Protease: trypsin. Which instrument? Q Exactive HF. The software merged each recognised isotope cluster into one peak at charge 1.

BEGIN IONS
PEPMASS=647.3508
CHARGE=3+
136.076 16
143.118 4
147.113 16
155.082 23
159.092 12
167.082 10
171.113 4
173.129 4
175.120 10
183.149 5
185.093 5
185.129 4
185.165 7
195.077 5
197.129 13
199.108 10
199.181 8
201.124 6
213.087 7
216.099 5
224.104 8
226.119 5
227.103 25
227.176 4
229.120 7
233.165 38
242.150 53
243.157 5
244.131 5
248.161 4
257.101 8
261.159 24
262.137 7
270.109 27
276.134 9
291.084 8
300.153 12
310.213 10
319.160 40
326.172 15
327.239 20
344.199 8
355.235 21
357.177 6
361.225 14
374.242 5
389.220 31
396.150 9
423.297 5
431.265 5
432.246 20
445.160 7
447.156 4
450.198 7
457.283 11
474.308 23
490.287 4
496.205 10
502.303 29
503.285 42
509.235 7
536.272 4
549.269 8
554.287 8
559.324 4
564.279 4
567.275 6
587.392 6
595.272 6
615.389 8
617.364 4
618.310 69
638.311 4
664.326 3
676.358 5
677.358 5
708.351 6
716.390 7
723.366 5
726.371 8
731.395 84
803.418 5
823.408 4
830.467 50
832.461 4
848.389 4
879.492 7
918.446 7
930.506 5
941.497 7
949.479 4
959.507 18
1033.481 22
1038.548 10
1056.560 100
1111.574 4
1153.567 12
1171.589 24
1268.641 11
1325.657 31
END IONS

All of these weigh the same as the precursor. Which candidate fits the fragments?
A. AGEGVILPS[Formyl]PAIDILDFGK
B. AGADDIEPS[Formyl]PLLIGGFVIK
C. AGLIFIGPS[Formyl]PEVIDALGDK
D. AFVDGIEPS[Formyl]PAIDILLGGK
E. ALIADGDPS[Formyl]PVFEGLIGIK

Final answer: C, AGLIFIGPS[Formyl]PEVIDALGDK.

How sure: 90%
Explained peaks:
1056.560,y10
731.395,y7
618.310,y6
242.150,b3
830.467,y8
503.285,y5
319.160,y3
233.165,internal IF-CO
1325.657,y13
502.303,b5
270.109,internal GPS[Formyl]
227.103,internal PE
1171.589,y11
261.159,internal IF
155.082,internal GP
474.308,a5
355.235,b4
327.239,a4
432.246,y4
959.507,y9
147.113,y1
326.172,internal PEV
300.153,internal IDA
1153.567,y11-H2O
1268.641,y12
1038.548,y10-H2O
199.108,internal PE-CO
199.181,internal LI-CO
615.389,b6
554.287,internal PEVID
262.137,y2
941.497,y9-H2O
229.120,internal EV
213.087,internal PS[Formyl]
587.392,a6
201.124,internal EV-CO
357.177,internal DALG
374.242,internal LIF
185.093,internal PS[Formyl]-CO
431.265,internal GLIF
195.077,internal PS[Formyl]-H2O
244.131,y2-H2O
185.129,internal AL
171.113,internal GL
143.118,internal GL-CO
227.176,internal LI